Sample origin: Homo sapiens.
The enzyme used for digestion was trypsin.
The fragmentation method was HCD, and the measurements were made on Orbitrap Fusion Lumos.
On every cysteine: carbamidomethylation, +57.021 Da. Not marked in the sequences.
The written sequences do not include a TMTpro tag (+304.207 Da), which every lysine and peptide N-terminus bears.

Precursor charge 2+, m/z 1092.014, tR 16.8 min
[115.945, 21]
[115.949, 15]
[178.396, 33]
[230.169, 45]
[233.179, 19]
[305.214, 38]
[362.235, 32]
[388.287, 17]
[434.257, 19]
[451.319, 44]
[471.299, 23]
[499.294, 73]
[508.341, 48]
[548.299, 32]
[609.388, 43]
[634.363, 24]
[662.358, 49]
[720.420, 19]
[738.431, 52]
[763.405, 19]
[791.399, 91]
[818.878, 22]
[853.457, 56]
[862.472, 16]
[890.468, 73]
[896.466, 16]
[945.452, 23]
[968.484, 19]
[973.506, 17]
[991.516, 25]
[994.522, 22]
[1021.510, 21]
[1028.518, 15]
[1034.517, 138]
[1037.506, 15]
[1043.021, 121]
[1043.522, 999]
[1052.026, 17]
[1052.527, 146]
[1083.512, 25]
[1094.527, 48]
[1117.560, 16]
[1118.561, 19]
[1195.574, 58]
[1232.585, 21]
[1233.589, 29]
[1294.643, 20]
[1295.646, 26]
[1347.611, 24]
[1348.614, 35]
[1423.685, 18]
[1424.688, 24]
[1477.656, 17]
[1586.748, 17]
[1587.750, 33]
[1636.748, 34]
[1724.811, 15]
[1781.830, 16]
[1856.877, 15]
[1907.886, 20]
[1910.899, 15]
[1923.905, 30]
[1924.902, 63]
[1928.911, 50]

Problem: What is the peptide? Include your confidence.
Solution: GHYEVTGS(+79.97)DDETGK, 99%

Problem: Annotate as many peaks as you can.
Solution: {"intact tag": 305.214, "b1": 362.235, "y1": 451.319, "a2": 471.299, "b2": 499.294, "y2": 508.341, "y3": 609.388, "a3": 634.363, "b3": 662.358, "y4-18": 720.420, "y4": 738.431, "a4": 763.405, "b4": 791.399, "y5": 853.457, "a5": 862.472, "b5": 890.468, "y6": 968.484, "b6-18": 973.506, "b6": 991.516, "y7-98": 1037.506, "parent-98^2+": 1043.021, "y8-98": 1094.527, "b8-98": 1117.560, "b8-98 M+1": 1118.561, "y9-98": 1195.574, "b9-98": 1232.585, "b9-98 M+1": 1233.589, "y10-98": 1294.643, "y10-98 M+1": 1295.646, "b10-98": 1347.611, "b10-98 M+1": 1348.614, "y11-98": 1423.685, "y11-98 M+1": 1424.688, "y12-98": 1586.748}

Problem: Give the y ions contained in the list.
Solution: y1, y2, y3, y4, y5 and y6.

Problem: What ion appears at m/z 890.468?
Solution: For m/z 890.468, the assignment is b5: the first 5 residues (GHYEV), charge 1+.

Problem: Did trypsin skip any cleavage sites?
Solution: Zero.